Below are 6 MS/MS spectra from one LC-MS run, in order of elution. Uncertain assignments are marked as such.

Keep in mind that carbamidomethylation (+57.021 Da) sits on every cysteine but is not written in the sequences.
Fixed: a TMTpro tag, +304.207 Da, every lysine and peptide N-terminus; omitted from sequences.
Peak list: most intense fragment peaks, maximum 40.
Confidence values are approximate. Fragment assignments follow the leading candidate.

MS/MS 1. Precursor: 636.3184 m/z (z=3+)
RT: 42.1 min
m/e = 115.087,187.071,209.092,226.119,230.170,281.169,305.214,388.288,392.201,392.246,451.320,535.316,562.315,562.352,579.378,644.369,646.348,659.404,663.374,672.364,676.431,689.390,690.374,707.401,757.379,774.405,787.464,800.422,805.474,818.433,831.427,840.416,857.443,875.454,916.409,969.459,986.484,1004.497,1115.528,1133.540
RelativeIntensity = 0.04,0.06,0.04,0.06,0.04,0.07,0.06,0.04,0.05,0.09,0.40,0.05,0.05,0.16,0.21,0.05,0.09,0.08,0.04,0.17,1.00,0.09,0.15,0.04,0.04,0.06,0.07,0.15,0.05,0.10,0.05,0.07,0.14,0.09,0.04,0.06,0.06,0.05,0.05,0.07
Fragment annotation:
  451.320 y1 +K
  579.378 y2 +Q
  676.431 y3 +P
  805.474 y4 +E
  392.246 b1 +S
  916.409 b5
  562.352 y2-NH3
  659.404 y3-NH3
  787.464 y4-H2O
  562.315 b3-H3PO4
  690.374 b4-H3PO4
  818.433 b5-H3PO4
  875.454 b6-H3PO4
  1004.497 b7-H3PO4
  1133.540 b8-H3PO4
  187.071 int. GE
  226.119 int. PQ
  305.214 cleaved tag
Shortlist:
  STS[+79.9663]QQGEEPQK (prob. 0.80)
  ST[+79.9663]SQQGEEPQK (prob. 0.15)
Protein match: Synapsin-3 (Syn3, O70441)
Position in protein: 517-527
Organism: Rattus norvegicus

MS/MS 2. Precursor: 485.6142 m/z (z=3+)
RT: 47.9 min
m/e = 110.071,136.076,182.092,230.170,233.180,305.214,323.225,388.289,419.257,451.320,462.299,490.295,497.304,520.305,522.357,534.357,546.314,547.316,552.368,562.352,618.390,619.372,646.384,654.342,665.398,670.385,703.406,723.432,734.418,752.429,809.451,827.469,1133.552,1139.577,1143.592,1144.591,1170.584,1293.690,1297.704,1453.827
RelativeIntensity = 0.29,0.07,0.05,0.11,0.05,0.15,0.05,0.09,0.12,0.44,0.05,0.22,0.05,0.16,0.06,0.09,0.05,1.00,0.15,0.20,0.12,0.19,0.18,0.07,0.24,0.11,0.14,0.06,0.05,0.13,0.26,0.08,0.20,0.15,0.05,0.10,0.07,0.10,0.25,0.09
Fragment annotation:
  451.320 y1 +K
  552.368 y2 +T
  752.429 y4 +S[-18.0106]M
  809.451 y5 +G
  419.257 b2 +GG
  490.295 b3 +A
  547.316 b4 +G
  646.384 b5 +V
  703.406 b6 +G
  534.357 y2-H2O
  665.398 y3-H2O
  734.418 y4-H2O
  462.299 a3
  618.390 a5
  305.214 cleaved tag
Shortlist:
  GGAGVGS[-18.0106]MTK (prob. 0.55)
  GGAGVGSMT[-18.0106]K (prob. 0.30)

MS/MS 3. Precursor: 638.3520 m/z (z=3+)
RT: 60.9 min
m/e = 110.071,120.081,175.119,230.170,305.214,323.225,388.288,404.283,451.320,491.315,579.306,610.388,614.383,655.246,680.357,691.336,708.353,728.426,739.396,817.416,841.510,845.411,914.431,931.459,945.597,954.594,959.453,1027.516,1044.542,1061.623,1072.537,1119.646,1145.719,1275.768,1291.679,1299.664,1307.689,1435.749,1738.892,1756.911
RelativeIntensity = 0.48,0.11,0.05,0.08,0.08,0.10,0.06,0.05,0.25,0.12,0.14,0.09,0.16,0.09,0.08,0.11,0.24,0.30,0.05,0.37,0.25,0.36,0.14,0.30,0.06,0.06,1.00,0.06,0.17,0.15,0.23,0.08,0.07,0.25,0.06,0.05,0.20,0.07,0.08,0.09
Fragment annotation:
  451.320 y1 +K
  614.383 y2 +Y
  728.426 y3 +N
  841.510 y4 +I
  954.594 y5 +I
  579.306 b2 +Q[-17.0265]Y
  708.353 b3 +E
  845.411 b4 +H
  959.453 b5 +N
  1072.537 b6 +I
  1299.664 b8 +IN
  680.357 a3
  817.416 a4
  931.459 a5
  1044.542 a6
  110.071 imm(H)
  305.214 cleaved tag
Shortlist:
  Q[-17.0265]YEHNIINYK (prob. 0.75)

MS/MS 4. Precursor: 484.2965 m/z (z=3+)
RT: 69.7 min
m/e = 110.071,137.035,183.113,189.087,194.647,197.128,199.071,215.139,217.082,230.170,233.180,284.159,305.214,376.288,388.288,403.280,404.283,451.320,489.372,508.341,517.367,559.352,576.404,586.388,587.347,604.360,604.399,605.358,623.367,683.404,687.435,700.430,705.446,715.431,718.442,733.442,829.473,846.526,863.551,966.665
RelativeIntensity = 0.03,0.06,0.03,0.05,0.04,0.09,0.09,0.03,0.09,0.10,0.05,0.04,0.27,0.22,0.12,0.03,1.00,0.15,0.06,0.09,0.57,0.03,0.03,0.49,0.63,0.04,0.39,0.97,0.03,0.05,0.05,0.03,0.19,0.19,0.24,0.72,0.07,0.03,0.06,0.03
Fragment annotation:
  451.320 y1 +K
  508.341 y2 +G
  605.358 y3 +N[-17.0265]
  718.442 y4 +L
  404.283 b1 +V
  517.367 b2 +I
  604.399 b3 +S
  733.442 b4 +E
  846.526 b5 +L
  587.347 y3-H2O
  700.430 y4-H2O
  829.473 y5-H2O
  586.388 b3-H2O
  715.431 b4-H2O
  376.288 a1
  489.372 a2
  576.404 a3
  705.446 a4
  189.087 int. SE-CO
  199.071 int. SE-H2O
  217.082 int. SE
  305.214 cleaved tag
Shortlist:
  VISELN[-17.0265]GK (prob. 0.90)
Order taken from the database: none

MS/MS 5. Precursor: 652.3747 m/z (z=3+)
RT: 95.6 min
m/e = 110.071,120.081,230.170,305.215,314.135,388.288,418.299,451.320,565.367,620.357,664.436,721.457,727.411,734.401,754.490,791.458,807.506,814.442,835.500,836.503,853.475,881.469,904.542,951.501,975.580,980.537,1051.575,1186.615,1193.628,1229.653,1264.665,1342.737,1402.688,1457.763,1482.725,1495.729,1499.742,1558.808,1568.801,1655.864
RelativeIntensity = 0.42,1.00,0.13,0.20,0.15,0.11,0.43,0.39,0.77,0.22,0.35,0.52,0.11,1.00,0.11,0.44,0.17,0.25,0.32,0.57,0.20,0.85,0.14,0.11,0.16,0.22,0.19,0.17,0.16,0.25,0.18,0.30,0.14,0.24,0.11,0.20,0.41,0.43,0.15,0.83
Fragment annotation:
  451.320 y1 +K
  791.458 y5
  904.542 y6 +L
  975.580 y7 +A
  620.357 b3 +TVD
  734.401 b4 +N
  881.469 b5 +F
  980.537 b6 +V
  1051.575 b7 +A
  853.475 a5
  120.081 imm(F)
  305.215 cleaved tag
Shortlist:
  TVDNFVALAT[-18.0106]GEK (prob. 0.55)
  TVDNFVALATGE[-18.0106]K (prob. 0.30)
Protein match: Peptidyl-prolyl cis-trans isomerase B (Ppib, P24368)
Position in protein: 72-84
Organism: Rattus norvegicus

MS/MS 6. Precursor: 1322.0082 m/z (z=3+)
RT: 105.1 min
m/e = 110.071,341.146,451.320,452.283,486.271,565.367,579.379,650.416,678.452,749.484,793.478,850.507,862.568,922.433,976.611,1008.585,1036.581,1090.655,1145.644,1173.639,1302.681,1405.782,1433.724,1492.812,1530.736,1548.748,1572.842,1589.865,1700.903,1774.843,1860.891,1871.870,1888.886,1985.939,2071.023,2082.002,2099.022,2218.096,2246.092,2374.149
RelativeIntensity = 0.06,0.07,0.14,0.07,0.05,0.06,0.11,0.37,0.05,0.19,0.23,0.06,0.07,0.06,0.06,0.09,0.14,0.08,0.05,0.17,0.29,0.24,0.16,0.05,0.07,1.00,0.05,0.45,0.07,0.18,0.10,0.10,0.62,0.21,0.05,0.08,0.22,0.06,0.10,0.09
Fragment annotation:
  451.320 y1 +K
  579.379 y2 +Q
  650.416 y3 +A
  749.484 y4 +V
  862.568 y5 +L
  976.611 y6 +N
  1090.655 y7 +N
  1405.782 y10 +PSM
  1492.812 y11 +S
  1589.865 y12 +P
  452.283 b1 +F
  565.367 b2 +I
  678.452 b3 +L
  793.478 b4 +D
  850.507 b5 +G
  1036.581 b6 +W
  1173.639 b7 +H
  1302.681 b8 +E
  1433.724 b9 +M
  1548.748 b10 +D
  1774.843 b12 +PE
  1888.886 b13 +N
  1985.939 b14 +P
  2099.022 b15 +L
  2246.092 b16 +F
  2374.149 b17 +Q
  1572.842 y12-NH3
  1700.903 y13-NH3
  1530.736 b10-H2O
  1871.870 b13-NH3
  2082.002 b15-NH3
  1008.585 a6
  1145.644 a7
  1860.891 a13
  2071.023 a15
  2218.096 a16
  341.146 int. PEN
  486.271 int. PLFQ
  110.071 imm(H)
Shortlist:
  FILDGWHEMDPENPLFQPSPSMNNLVAQK as its M+1 isotope (prob. 0.99)
Order taken from the database: P11-E12, P20-M22

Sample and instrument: The biological source of the sample is Rattus norvegicus. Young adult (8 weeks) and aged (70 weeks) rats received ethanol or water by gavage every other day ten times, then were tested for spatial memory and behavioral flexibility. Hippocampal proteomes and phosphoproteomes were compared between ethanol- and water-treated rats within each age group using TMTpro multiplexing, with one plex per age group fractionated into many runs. Conditions of this sample: material: hippocampus; time: young adult (8 weeks old at start); tmt mix: ethanol gavage and water gavage rats; fraction: 8. Digest: trypsin. MS instrument: Q Exactive HF.